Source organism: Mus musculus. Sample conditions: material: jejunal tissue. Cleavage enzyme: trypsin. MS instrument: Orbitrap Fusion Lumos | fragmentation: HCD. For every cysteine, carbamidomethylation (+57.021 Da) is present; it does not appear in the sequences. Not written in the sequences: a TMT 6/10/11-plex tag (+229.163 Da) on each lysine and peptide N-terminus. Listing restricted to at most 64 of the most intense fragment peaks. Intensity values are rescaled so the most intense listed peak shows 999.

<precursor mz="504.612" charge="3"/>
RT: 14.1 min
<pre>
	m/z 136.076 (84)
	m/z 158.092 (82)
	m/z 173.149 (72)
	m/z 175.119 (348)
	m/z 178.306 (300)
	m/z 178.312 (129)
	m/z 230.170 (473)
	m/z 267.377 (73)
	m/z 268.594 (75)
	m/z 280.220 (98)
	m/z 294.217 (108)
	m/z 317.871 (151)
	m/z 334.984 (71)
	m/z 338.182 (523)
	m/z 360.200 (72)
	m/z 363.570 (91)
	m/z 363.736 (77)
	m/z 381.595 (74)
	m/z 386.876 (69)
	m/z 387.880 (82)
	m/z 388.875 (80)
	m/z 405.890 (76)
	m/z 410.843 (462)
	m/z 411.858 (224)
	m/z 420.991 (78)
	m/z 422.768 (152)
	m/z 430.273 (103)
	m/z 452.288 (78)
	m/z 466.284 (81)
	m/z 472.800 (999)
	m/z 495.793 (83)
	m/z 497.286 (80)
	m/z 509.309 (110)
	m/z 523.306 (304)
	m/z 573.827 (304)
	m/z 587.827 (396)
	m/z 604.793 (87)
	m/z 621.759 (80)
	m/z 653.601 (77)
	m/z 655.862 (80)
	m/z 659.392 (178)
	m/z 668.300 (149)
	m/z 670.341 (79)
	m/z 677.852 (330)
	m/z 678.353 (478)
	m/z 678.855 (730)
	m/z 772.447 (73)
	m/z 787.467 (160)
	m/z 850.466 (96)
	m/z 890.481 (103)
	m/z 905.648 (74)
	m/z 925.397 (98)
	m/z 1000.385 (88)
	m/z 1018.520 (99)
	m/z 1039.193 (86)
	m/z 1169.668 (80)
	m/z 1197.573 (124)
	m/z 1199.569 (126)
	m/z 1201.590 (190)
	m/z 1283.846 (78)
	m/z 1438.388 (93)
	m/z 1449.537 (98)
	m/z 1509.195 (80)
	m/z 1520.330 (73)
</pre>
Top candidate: KQESNEYR
Chance of being right: 0.99
Runners-up: none close
Elemental formula: C59[13C]8H108N16[15N]2O21
Theoretical neutral mass: 1510.8146 Da
Explained intensity: 26%
Bonds covered: 6 of 7
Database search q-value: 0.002
From protein: Vimentin (Vim, P20152)
Protein positions: 313-320
Taxon: Mus musculus
Observed mass: 1510.814 Da
Order not shown by the fragments: Q2-E3
Ions assigned: 175.119 is y1; 338.182 is y2; 668.300 is y5; 925.397 is y7; 294.217 is b1^2+; 422.768 is b3^2+; 466.284 is b4^2+; 523.306 is b5^2+; 587.827 is b6^2+; 158.092 is y1-17; 136.076 is imm(Y); 230.170 is intact tag